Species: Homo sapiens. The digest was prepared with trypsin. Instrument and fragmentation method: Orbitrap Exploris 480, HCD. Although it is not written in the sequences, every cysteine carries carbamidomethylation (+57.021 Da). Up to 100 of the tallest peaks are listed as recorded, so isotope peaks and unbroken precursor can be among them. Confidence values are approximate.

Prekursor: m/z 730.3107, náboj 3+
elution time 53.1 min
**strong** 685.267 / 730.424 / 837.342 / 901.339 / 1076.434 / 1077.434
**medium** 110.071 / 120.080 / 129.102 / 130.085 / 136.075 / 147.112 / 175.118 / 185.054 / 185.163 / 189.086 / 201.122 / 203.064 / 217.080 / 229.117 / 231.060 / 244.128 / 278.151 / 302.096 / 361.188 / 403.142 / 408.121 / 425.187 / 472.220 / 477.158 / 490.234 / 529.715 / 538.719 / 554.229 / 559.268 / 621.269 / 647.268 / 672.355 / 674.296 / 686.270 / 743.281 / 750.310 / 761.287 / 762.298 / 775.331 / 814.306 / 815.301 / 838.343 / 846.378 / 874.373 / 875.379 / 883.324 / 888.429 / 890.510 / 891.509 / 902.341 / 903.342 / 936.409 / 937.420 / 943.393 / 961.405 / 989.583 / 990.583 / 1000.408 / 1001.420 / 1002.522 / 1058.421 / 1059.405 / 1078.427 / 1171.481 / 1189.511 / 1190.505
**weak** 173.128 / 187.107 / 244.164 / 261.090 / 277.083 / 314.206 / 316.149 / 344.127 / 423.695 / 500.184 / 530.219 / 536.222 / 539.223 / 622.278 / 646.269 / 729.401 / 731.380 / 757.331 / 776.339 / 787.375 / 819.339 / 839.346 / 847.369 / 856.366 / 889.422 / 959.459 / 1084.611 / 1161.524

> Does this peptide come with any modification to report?
Yes (oxidation on M17).

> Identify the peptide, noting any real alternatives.
DDATDKDLSDLVSEMEM(+15.99)MK
Confidence: strong, 90%
Close rivals: DDATDKDLSDLVSEMEMM(+15.99)K - very weak, 5%
These differ only in where the modification sits.

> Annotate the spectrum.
[(129.102, "y1-H2O"), (130.085, "y1-NH3"), (147.112, "y1"), (173.128, "internal-LS-CO"), (187.107, "internal-VS"), (189.086, "internal-TD-CO"), (201.122, "internal-LS"), (203.064, "a2"), (217.080, "internal-TD"), (229.117, "internal-DL"), (231.060, "b2"), (244.128, "internal-DK"), (261.090, "internal-EM"), (277.083, "internal-EM(+15.99)"), (278.151, "y2"), (302.096, "b3"), (316.149, "internal-DLS"), (361.188, "y3-CH4SO"), (403.142, "b4"), (408.121, "internal-MEM(+15.99)"), (425.187, "y3"), (529.715, "b10-H2O^2"), (530.219, "b10-H2O^2 M+1"), (536.222, "y4-H2O"), (538.719, "b10^2"), (539.223, "b10^2 M+1"), (554.229, "y4"), (621.269, "y5-CH4SO"), (622.278, "y5-CH4SO M+1"), (646.269, "b6"), (685.267, "y5"), (686.270, "y5 M+1"), (743.281, "b7-H2O"), (750.310, "y6-CH4SO"), (761.287, "b7"), (814.306, "y6"), (837.342, "y7-CH4SO"), (838.343, "y7-CH4SO M+1"), (839.346, "y7-CH4SO M+2"), (846.378, "a8"), (856.366, "b8-H2O"), (874.373, "b8"), (875.379, "b8 M+1"), (883.324, "y7-H2O"), (901.339, "y7"), (902.341, "y7 M+1"), (903.342, "y7 M+2"), (936.409, "y8-CH4SO"), (937.420, "y8-CH4SO M+1"), (943.393, "b9-H2O"), (961.405, "b9"), (1000.408, "y8"), (1001.420, "y8 M+1"), (1058.421, "b10-H2O"), (1059.405, "b10-NH3"), (1076.434, "b10"), (1077.434, "b10 M+1"), (1161.524, "a11"), (1189.511, "b11"), (1190.505, "b11 M+1")]

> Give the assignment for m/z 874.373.
Ion: b8. m/z: 874.373. Corresponds to the first 8 residues (DDATDKDL), charge 1+.